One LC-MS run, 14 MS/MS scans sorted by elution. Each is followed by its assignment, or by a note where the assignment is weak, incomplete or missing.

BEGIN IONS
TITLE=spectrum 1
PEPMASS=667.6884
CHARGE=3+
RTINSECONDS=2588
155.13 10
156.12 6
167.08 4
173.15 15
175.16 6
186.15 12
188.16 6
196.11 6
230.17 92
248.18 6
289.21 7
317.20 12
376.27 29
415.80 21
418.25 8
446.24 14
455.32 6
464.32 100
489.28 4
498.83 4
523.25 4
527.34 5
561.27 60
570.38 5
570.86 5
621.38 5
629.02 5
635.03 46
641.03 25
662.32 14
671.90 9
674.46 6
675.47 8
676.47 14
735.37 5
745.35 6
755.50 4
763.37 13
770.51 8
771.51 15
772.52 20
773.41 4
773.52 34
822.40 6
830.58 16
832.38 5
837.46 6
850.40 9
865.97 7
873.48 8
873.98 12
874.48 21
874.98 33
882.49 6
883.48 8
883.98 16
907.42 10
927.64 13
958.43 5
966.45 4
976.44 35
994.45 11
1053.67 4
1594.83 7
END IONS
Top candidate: (tmt)-SEDTTSGS(ph)PPK(tmt)K(tmt)
Confidence: almost certain, 99%
Modified residues: a TMT 6/10/11-plex tag on the N-terminus, phosphorylation on S8, a TMT 6/10/11-plex tag on K11 and a TMT 6/10/11-plex tag on K12 | Chemical formula: C74[13C]12H145N17[15N]3O31P | Bonds covered: 10 of 11 | Organism: Homo sapiens | Observed mass: 2000.043 Da | Residues whose order the peaks leave open: P10-K11
Fragment annotation: 230.17 -> intact tag; 289.21 -> a1; 317.20 -> b1; 376.27 -> y1; 415.80 -> y3(2+); 418.25 -> a2; 446.24 -> b2; 455.32 -> int. PK(tmt); 464.32 -> y4(2+); 498.83 -> y5-98(2+); 527.34 -> y6-98(2+); 561.27 -> b3; 570.86 -> y7-98(2+); 621.38 -> y8-98(2+); 635.03 -> parent-98(3+); 662.32 -> b4; 671.90 -> y9-98(2+); 735.37 -> a5; 745.35 -> b5-18; 763.37 -> b5; 822.40 -> a6; 830.58 -> y3; 832.38 -> b6-18; 850.40 -> b6; 907.42 -> b7; 927.64 -> y4; 976.44 -> b8-98; 1053.67 -> y6-98

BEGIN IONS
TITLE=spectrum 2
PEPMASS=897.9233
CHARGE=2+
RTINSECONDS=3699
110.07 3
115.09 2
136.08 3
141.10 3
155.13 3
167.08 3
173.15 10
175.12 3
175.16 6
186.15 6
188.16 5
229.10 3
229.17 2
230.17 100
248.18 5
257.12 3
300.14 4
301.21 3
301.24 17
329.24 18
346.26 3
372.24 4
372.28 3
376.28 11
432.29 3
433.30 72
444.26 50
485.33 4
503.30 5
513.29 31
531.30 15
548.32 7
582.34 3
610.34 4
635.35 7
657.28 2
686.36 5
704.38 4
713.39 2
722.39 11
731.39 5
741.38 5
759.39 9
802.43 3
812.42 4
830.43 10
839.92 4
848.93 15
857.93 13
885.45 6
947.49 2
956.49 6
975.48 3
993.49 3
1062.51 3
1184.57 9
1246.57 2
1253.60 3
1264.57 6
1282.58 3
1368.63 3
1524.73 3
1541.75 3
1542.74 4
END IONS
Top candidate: (tmt)-VDSPMAYSS(ph)N(deam)GK(tmt)
Confidence: highly likely, 90%
Modified residues: a TMT 6/10/11-plex tag on the N-terminus, phosphorylation on S9, deamidation on N10 and a TMT 6/10/11-plex tag on K12 | Chemical formula: C68[13C]8H122N15[15N]2O28PS | Bonds covered: 9 of 11 | Organism: Homo sapiens | Observed mass: 1793.832 Da | Residues whose order the peaks leave open: P4-M5, S8-S9
Fragment annotation: 136.08 -> imm Y; 229.10 -> int. PM; 230.17 -> intact tag; 300.14 -> int. PMA; 301.24 -> a1; 329.24 -> b1; 376.28 -> y1; 433.30 -> y2; 444.26 -> b2; 503.30 -> a3; 513.29 -> b3-18; 531.30 -> b3; 548.32 -> y3; 610.34 -> b4-18; 704.38 -> y5-98; 741.38 -> b5-18; 759.39 -> b5; 802.43 -> a6; 812.42 -> b6-18; 830.43 -> b6; 848.93 -> parent-98(2+); 975.48 -> b7-18; 993.49 -> b7; 1062.51 -> b8-18; 1253.60 -> y10-98; 1368.63 -> y11-98

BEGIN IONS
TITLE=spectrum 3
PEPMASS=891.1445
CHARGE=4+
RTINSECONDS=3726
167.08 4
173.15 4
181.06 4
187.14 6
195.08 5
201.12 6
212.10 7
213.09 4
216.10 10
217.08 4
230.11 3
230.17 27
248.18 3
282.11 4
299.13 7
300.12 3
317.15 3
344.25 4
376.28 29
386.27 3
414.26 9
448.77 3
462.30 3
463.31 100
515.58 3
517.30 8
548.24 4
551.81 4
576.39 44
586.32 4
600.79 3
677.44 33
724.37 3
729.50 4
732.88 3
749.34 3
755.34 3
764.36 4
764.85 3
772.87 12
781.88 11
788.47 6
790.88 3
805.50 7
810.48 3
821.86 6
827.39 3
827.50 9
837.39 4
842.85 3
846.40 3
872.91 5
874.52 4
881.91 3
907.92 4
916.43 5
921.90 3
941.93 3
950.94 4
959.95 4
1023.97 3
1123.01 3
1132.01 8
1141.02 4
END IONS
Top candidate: (tmt)-RGLRDS(ph)HSSEEDEASSQT(ph)DLS(ph)QTISK(tmt)
Confidence: less likely, 20%
Other possibilities: (tmt)-RGLRDS(ph)HSSEEDEAS(ph)SQTDLS(ph)QTISK(tmt) [less likely, 20%]; (tmt)-RGLRDS(ph)HSSEEDEASS(ph)QTDLS(ph)QTISK(tmt) [less likely, 20%]; (tmt)-RGLRDS(ph)HS(ph)SEEDEASSQTDLS(ph)QTISK(tmt) [less likely, 10%]
Observed mass: 3560.549 Da
Fragment annotation, assuming the first: 201.12 -> int. IS; 212.10 -> int. QT-18; 216.10 -> int. SQ; 217.08 -> int. SE; 230.11 -> int. QT; 230.17 -> intact tag; 376.28 -> y1; 386.27 -> b1; 414.26 -> b5(2+); 448.77 -> b6-98(2+); 463.31 -> y2; 517.30 -> b7-98(2+); 576.39 -> y3; 600.79 -> b8-18(2+); 677.44 -> y4; 755.34 -> y10(2+); 788.47 -> y5-17; 790.88 -> b12-98(2+); 805.50 -> y5; 810.48 -> b5-17; 827.50 -> b5; 874.52 -> y6-98; 950.94 -> y15-98(2+)

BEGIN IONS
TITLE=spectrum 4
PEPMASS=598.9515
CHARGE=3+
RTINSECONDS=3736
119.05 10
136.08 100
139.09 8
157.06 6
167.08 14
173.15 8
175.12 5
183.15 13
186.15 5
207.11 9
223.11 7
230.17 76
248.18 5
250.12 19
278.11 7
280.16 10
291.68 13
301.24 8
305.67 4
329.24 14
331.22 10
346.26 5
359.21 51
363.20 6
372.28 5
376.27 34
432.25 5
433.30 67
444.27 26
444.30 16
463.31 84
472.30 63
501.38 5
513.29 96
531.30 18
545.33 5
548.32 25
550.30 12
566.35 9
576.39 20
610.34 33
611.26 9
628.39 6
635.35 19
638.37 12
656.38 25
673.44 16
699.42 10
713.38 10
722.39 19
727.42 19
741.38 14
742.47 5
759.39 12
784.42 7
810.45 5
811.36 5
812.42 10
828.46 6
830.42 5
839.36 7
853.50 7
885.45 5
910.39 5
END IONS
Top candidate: (tmt)-VDSPMAY(ph)SSN(deam)GK(tmt)
Confidence: more likely than not, 80%
Observed mass: 1793.833 Da
Fragment annotation: 136.08 -> imm Y; 230.17 -> intact tag; 301.24 -> a1; 329.24 -> b1; 376.27 -> y1; 433.30 -> y2; 444.27 -> b2; 513.29 -> b3-18; 531.30 -> b3; 548.32 -> y3; 610.34 -> b4-18; 635.35 -> y4; 722.39 -> y5; 741.38 -> b5-18; 759.39 -> b5; 812.42 -> b6-18; 830.42 -> b6

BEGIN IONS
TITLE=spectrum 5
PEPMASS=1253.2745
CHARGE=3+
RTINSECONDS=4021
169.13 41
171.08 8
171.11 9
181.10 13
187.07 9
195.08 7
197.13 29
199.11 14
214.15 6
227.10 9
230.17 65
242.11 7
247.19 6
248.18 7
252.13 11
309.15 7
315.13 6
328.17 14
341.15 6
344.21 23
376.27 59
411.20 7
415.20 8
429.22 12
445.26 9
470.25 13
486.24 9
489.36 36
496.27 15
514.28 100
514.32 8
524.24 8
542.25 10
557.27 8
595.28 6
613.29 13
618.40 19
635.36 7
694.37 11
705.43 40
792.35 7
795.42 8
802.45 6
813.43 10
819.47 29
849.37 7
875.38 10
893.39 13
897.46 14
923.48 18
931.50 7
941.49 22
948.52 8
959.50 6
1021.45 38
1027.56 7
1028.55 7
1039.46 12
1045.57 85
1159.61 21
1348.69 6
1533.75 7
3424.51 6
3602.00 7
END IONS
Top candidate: (tmt)-NTS(ph)PTTQPTASGAGAPVM(ox)TGAGESTNPENSELK(tmt) at M+1
Confidence: highly likely, 90%
Modified residues: a TMT 6/10/11-plex tag on the N-terminus, phosphorylation on S3, oxidation on M18 and a TMT 6/10/11-plex tag on K33 | Chemical formula: C146[13C]8H253N40[15N]2O62PS | Bonds covered: 12 of 32 | Organism: Homo sapiens | Observed mass: 3756.802 Da (M+1 peak) | Residues whose order the peaks leave open: S3-Q7, P8-A21, G22-T25
Fragment annotation: 169.13 -> int. PV-28; 171.11 -> int. PT-28; 181.10 -> int. PT-18; 187.07 -> int. GE; 197.13 -> int. PV; 199.11 -> int. PT; 227.10 -> int. PE; 230.17 -> intact tag; 315.13 -> int. GAGE; 341.15 -> int. NPE; 344.21 -> b1; 376.27 -> y1; 415.20 -> int. APVM(ox); 445.26 -> b2; 489.36 -> y2; 514.28 -> b3-98; 618.40 -> y3; 705.43 -> y4; 792.35 -> b5-18; 802.45 -> y5-17; 813.43 -> b6-98; 819.47 -> y5; 893.39 -> b6-18; 941.49 -> b7-98; 948.52 -> y6; 1021.45 -> b7-18; 1027.56 -> y7-18; 1028.55 -> y7-18+i; 1039.46 -> b7; 1045.57 -> y7; 1159.61 -> y8; 1533.75 -> y12

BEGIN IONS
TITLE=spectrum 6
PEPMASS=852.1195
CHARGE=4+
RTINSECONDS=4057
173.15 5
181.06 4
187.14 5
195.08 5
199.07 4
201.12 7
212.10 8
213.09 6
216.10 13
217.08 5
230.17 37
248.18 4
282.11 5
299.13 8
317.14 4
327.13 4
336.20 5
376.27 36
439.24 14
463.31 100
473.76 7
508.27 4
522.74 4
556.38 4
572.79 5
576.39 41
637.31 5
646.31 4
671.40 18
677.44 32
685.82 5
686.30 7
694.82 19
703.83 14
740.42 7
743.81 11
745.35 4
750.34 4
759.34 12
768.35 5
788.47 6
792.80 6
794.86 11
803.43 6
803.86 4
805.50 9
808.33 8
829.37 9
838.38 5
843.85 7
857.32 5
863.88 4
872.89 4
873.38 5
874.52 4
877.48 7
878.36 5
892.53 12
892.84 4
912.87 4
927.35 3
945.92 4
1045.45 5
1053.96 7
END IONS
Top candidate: (tmt)-GLRDS(ph)HS(ph)S(ph)EEDEASSQTDLSQTISK(tmt)
Confidence: highly likely, 95%
Modified residues: a TMT 6/10/11-plex tag on the N-terminus, phosphorylation on S5, phosphorylation on S7, phosphorylation on S8 and a TMT 6/10/11-plex tag on K25 | Chemical formula: C123[13C]8H218N35[15N]2O62P3 | Bonds covered: 8 of 24 | Organism: Homo sapiens | Observed mass: 3404.449 Da | Residues whose order the peaks leave open: G1-R3, S5-L19
Fragment annotation: 199.07 -> int. TD-18; 201.12 -> int. LS; 216.10 -> int. SQ; 217.08 -> int. TD; 230.17 -> intact tag; 299.13 -> int. SQT-18; 317.14 -> int. SQT; 336.20 -> b4(2+); 376.27 -> y1; 439.24 -> b6-98(2+); 463.31 -> y2; 522.74 -> b7-98(2+); 556.38 -> b3; 576.39 -> y3; 671.40 -> b4; 677.44 -> y4; 740.42 -> b5-98; 788.47 -> y5-17; 792.80 -> b11-98(2+); 805.50 -> y5; 857.32 -> b12-98(2+); 874.52 -> y6-18; 877.48 -> b6-98; 892.53 -> y6; 892.84 -> b13-98(2+)

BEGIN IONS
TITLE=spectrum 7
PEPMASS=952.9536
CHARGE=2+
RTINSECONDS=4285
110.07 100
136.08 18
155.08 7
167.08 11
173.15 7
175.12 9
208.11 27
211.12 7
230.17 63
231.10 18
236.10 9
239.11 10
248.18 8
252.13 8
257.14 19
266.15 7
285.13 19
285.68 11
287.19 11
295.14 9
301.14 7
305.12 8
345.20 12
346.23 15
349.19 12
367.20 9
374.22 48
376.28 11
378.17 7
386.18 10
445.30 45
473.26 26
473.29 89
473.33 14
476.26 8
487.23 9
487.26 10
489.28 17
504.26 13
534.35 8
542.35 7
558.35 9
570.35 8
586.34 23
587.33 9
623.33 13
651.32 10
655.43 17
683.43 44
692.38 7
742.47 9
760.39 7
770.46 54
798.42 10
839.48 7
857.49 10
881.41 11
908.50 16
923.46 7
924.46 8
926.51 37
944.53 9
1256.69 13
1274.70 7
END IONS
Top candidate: (tmt)-GSVPLSSS(ph)PPATHFPD
Confidence: about even, 60%
Other possibilities: (tmt)-GSVPLSSSPPAT(ph)HFPD [less likely, 35%]
Organism: Homo sapiens | Observed mass: 1903.893 Da
Fragment annotation, assuming the first: 110.07 -> imm H; 211.12 -> int. TH-28; 230.17 -> intact tag; 231.10 -> y2; 239.11 -> int. TH; 257.14 -> int. HF-28; 266.15 -> int. PPA; 285.13 -> int. HF; 287.19 -> b1; 346.23 -> a2; 367.20 -> int. PPAT; 374.22 -> b2; 378.17 -> y3; 386.18 -> int. THF; 445.30 -> a3; 473.29 -> b3; 504.26 -> int. PPATH; 542.35 -> a4; 570.35 -> b4; 651.32 -> int. PPATHF; 655.43 -> a5; 683.43 -> b5; 742.47 -> a6; 770.46 -> b6; 839.48 -> b7-18; 857.49 -> b7; 881.41 -> y8; 926.51 -> b8-98

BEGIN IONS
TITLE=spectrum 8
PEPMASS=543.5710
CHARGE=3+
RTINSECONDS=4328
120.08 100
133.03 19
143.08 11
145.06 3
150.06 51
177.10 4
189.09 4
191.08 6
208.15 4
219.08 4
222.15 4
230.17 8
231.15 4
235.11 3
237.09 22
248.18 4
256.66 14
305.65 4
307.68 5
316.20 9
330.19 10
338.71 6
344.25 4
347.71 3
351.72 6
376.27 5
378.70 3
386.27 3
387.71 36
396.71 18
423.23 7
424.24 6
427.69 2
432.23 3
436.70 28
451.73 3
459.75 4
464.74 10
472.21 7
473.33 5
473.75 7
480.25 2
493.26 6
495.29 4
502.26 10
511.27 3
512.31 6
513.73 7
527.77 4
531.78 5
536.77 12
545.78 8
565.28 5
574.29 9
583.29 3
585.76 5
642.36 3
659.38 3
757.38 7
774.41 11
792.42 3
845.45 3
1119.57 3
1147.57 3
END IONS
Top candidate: (tmt)-RGS(ph)FDATGSGFSM
Confidence: almost certain, 99%
Modified residues: a TMT 6/10/11-plex tag on the N-terminus and phosphorylation on S3 | Chemical formula: C63[13C]4H103N17[15N]O25PS | Bonds covered: 7 of 12 | Organism: Homo sapiens | Observed mass: 1627.691 Da | Residues whose order the peaks leave open: F4-D5, T7-F11
Fragment annotation: 120.08 -> imm F; 145.06 -> int. GS; 150.06 -> y1; 219.08 -> y2-18; 222.15 -> b2(2+); 230.17 -> intact tag; 235.11 -> int. FS; 237.09 -> y2; 256.66 -> b3-98(2+); 305.65 -> b3(2+); 330.19 -> b4-98(2+); 386.27 -> b1; 387.71 -> b5-98(2+); 423.23 -> b6-98(2+); 427.69 -> b5-18(2+); 436.70 -> b5(2+); 472.21 -> b6(2+); 473.75 -> b7-98(2+); 502.26 -> b8-98(2+); 512.31 -> b3-98; 513.73 -> b7-18(2+); 545.78 -> b9-98(2+); 574.29 -> b10-98(2+); 585.76 -> b9-18(2+); 659.38 -> b4-98; 774.41 -> b5-98; 845.45 -> b6-98; 1147.57 -> b10-98

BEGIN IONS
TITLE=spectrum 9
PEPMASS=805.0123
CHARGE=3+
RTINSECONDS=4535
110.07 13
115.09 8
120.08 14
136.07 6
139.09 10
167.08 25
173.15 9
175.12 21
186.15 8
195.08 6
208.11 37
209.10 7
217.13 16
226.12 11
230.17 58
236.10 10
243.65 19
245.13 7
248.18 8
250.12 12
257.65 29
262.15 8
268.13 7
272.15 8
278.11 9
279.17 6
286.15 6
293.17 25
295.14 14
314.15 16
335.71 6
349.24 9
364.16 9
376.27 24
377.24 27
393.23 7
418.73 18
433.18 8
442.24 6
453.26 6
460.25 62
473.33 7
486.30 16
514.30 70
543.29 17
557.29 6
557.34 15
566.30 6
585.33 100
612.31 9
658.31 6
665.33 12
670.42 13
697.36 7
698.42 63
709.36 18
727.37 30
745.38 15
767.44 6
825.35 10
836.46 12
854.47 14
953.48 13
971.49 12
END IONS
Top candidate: (tmt)-FHALSS(ph)PQS(ph)PFPST(ph)PTSR
Confidence: highly likely, 90%
Other possibilities: (tmt)-FHALS(ph)SPQS(ph)PFPST(ph)PTSR [less likely, 5%]
Modified residues: a TMT 6/10/11-plex tag on the N-terminus, phosphorylation on S6, phosphorylation on S9 and phosphorylation on T14 | Chemical formula: C95[13C]4H153N25[15N]O38P3 | Bonds covered: 9 of 17 | Organism: Homo sapiens | Observed mass: 2412.015 Da | Residues whose order the peaks leave open: S6-F11, P12-T14, P15-T16
Fragment annotation, assuming the first: 110.07 -> imm H; 120.08 -> imm F; 175.12 -> y1; 209.10 -> int. HA; 226.12 -> int. PQ; 230.17 -> intact tag; 245.13 -> y2-17; 257.65 -> b2(2+); 262.15 -> y2; 272.15 -> y5-98(2+); 293.17 -> b3(2+); 349.24 -> a1; 377.24 -> b1; 393.23 -> b5(2+); 442.24 -> y4-18; 460.25 -> y4; 486.30 -> a2; 514.30 -> b2; 543.29 -> y5-98; 557.34 -> a3; 585.33 -> b3; 670.42 -> a4; 698.42 -> b4; 727.37 -> y7-98; 767.44 -> b5-18; 825.35 -> y7; 854.47 -> b6-98; 971.49 -> y9-98

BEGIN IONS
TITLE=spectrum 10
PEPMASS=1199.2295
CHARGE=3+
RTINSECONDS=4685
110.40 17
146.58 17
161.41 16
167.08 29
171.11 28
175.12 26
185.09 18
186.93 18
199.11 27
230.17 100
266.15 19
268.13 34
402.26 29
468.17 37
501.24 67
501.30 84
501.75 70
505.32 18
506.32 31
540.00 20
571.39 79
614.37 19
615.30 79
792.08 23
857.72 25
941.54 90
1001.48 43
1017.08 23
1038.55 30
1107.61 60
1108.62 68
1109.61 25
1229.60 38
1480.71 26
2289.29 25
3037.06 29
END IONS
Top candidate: (tmt)-RDPSSNDIN(deam)GGM(ox)EPT(ph)PSTVSTPSPSADLLGLR at M+1
Confidence: about even, 60%
Observed mass: 3594.667 Da (M+1 peak)
Fragment annotation: 167.08 -> int. PS-18; 171.11 -> int. LG; 175.12 -> y1; 185.09 -> int. PS; 199.11 -> int. TP; 230.17 -> intact tag; 501.24 -> b7(2+); 501.30 -> b2; 501.75 -> b7(2+)+i; 571.39 -> y5; 615.30 -> b9(2+); 941.54 -> y9; 1001.48 -> b7; 1107.61 -> y11-18; 1108.62 -> y11-18+i; 1229.60 -> b9

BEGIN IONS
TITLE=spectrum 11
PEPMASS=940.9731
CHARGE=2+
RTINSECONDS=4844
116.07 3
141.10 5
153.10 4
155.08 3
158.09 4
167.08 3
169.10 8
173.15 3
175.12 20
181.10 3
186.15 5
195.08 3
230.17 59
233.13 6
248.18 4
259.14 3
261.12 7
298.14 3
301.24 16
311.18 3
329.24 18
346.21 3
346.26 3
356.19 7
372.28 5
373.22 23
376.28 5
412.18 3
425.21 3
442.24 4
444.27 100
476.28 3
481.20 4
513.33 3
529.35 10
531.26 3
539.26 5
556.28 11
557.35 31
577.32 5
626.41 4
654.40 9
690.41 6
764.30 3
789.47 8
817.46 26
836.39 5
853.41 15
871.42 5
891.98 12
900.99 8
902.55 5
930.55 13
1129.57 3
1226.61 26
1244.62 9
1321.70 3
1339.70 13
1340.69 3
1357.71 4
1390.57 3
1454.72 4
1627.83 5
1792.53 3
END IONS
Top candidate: (tmt)-VDLPYIPAENS(ph)PTR
Confidence: almost certain, 99%
Modified residues: a TMT 6/10/11-plex tag on the N-terminus and phosphorylation on S11 | Chemical formula: C78[13C]4H131N19[15N]O28P | Bonds covered: 8 of 13 | Organism: Homo sapiens | Observed mass: 1879.932 Da | Residues whose order the peaks leave open: P7-S11, P12-T13
Fragment annotation: 141.10 -> int. PA-28; 158.09 -> y1-17; 169.10 -> int. PA; 175.12 -> y1; 230.17 -> intact tag; 233.13 -> int. PY-28; 259.14 -> y2-17; 261.12 -> int. PY; 298.14 -> int. PAE; 301.24 -> a1; 329.24 -> b1; 356.19 -> y3-17; 373.22 -> y3; 412.18 -> int. PAEN; 442.24 -> y4-98; 444.27 -> b2; 529.35 -> a3; 556.28 -> y5-98; 557.35 -> b3; 626.41 -> a4; 654.40 -> b4; 789.47 -> a5; 817.46 -> b5; 853.41 -> y8-98; 891.98 -> parent-98(2+); 930.55 -> b6; 1129.57 -> y10-98; 1226.61 -> y11-98; 1339.70 -> y12-98; 1454.72 -> y13-98

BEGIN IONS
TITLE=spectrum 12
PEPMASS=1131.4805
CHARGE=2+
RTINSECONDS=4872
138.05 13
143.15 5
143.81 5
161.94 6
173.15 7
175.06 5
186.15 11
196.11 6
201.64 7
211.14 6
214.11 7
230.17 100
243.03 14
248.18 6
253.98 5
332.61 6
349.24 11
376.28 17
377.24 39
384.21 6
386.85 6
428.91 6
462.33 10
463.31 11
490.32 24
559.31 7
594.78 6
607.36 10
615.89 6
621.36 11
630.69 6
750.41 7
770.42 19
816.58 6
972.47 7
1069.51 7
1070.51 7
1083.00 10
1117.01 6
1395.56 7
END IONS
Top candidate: (tmt)-FLMEDDDDS(ph)DYGSSK(tmt)
Confidence: almost certain, 99%
Modified residues: a TMT 6/10/11-plex tag on the N-terminus, phosphorylation on S9 and a TMT 6/10/11-plex tag on K15 | Chemical formula: C87[13C]8H143N18[15N]2O39PS | Bonds covered: 8 of 14 | Organism: Homo sapiens | Observed mass: 2260.946 Da | Residues whose order the peaks leave open: D5-D10, G12-S13
Fragment annotation: 230.17 -> intact tag; 349.24 -> a1; 376.28 -> y1; 377.24 -> b1; 462.33 -> a2; 463.31 -> y2; 490.32 -> b2; 607.36 -> y4; 621.36 -> b3; 750.41 -> b4; 770.42 -> y5; 1069.51 -> y8-98; 1070.51 -> y8-98+i

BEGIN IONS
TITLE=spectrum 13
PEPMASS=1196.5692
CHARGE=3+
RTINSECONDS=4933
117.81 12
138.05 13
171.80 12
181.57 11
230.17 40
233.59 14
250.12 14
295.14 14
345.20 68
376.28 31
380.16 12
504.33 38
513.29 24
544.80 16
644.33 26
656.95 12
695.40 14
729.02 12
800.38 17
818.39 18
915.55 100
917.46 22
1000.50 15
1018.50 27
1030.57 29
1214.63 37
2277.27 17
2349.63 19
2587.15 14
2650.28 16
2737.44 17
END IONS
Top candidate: (tmt)-DPAMSSVTLT(ph)PPTS(ph)PEEVQTVDPQSVQK(tmt) at M+1
Confidence: about even, 55%
Other possibilities: (tmt)-DPAMSSVTLT(ph)PPTSPEEVQT(ph)VDPQSVQK(tmt) at M+1 [less likely, 10%]; (tmt)-DPAMSSVTLT(ph)PPT(ph)SPEEVQTVDPQSVQK(tmt) at M+1 [less likely, 10%]
Observed mass: 3586.686 Da (M+1 peak)
Fragment annotation, assuming the first: 230.17 -> intact tag; 345.20 -> b1; 376.28 -> y1; 504.33 -> y2; 513.29 -> b3; 644.33 -> b4; 800.38 -> b6-18; 818.39 -> b6; 915.55 -> y6; 917.46 -> b7; 1000.50 -> b8-18; 1018.50 -> b8; 1030.57 -> y7; 1214.63 -> b10-98

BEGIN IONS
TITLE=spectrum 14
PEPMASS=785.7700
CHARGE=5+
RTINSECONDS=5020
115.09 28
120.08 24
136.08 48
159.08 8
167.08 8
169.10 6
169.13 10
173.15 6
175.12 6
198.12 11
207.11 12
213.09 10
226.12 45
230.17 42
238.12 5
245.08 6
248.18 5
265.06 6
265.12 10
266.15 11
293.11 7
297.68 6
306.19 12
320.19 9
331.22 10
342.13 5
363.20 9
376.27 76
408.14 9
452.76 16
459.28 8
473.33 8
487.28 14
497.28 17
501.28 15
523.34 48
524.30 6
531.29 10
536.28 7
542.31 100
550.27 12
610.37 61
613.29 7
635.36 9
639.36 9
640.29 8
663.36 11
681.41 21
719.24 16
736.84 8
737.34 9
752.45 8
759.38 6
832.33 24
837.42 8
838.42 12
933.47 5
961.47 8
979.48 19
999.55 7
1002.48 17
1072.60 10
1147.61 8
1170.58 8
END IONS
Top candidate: (tmt)-TQT(ph)PPVS(ph)PAPQPTEERLPSS(ph)PVYEDAASFK(tmt)
Confidence: about even, 45%
Other possibilities: (tmt)-TQT(ph)PPVS(ph)PAPQPTEERLPSSPVY(ph)EDAASFK(tmt) [less likely, 30%]; (tmt)-TQT(ph)PPVS(ph)PAPQPTEERLPS(ph)SPVYEDAASFK(tmt) [less likely, 10%]; (tmt)-TQT(ph)PPVS(ph)PAPQPT(ph)EERLPSSPVYEDAASFK(tmt) [less likely, 5%]
Organism: Homo sapiens | Observed mass: 3923.814 Da
Fragment annotation, assuming the first: 120.08 -> imm F; 136.08 -> imm Y; 159.08 -> int. AS; 169.10 -> int. PA; 198.12 -> int. PQ-28; 226.12 -> int. PQ; 230.17 -> intact tag; 245.08 -> int. ED; 265.06 -> int. S(ph)P; 265.12 -> int. YE-28; 266.15 -> int. PAP; 293.11 -> int. YE; 331.22 -> b1; 376.27 -> y1; 408.14 -> int. YED; 459.28 -> b2; 523.34 -> y2; 542.31 -> b3-98; 610.37 -> y3; 613.29 -> int. PTEER; 639.36 -> b4-98; 640.29 -> b3; 681.41 -> y4; 737.34 -> b4; 752.45 -> y5; 933.47 -> b6; 979.48 -> y7-17; 1002.48 -> b7-98; 1170.58 -> b9-98

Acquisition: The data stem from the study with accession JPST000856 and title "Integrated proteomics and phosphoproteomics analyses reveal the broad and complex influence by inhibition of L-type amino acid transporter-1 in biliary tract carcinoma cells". Sample organism: Homo sapiens. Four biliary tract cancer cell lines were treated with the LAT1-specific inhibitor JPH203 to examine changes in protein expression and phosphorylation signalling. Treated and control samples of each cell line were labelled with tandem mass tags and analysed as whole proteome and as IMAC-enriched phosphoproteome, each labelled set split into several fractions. The sample: strain: HuCCT1; material: biliary tract cancer cells; extract: IMAC phosphopeptide enrichment. Enzymatic digestion was performed using trypsin. The mass spectrometer used for acquisition was Q Exactive.